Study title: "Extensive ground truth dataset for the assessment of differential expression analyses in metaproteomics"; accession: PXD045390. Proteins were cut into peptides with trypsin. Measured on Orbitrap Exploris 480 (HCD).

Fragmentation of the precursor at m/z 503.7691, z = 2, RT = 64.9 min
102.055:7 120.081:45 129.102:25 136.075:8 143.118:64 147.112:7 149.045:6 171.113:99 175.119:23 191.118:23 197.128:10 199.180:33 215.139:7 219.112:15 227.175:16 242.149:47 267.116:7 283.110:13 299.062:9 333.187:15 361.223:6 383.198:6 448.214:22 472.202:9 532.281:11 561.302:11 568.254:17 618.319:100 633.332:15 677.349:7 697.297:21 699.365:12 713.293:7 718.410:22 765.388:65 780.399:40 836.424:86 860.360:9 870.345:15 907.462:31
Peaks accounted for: 175.119 = y1 +R, 333.187 = y3 +SA, 448.214 = y4 +D, 561.302 = y5 +I, 618.319 = y6 +G, 765.388 = y7 +F, 383.198 = y7²⁺, 836.424 = y8 +A, 907.462 = y9 +A, 171.113 = b2 +VA, 242.149 = b3 +A, 143.118 = a2, 191.118 = internal AF-CO, 219.112 = internal AF, 120.081 = Imm-F
Match: VAAFGIDSAR
Conf.: very strong, 99%
Mods: none
Chemical formula: C44H71N13O14
Calculated monoisotopic mass: 1005.5243 Da
Precursor error: -0.7 ppm
Backbone bonds with an ion: 8 of 9
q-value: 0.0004
Measured neutral mass: 1005.524 Da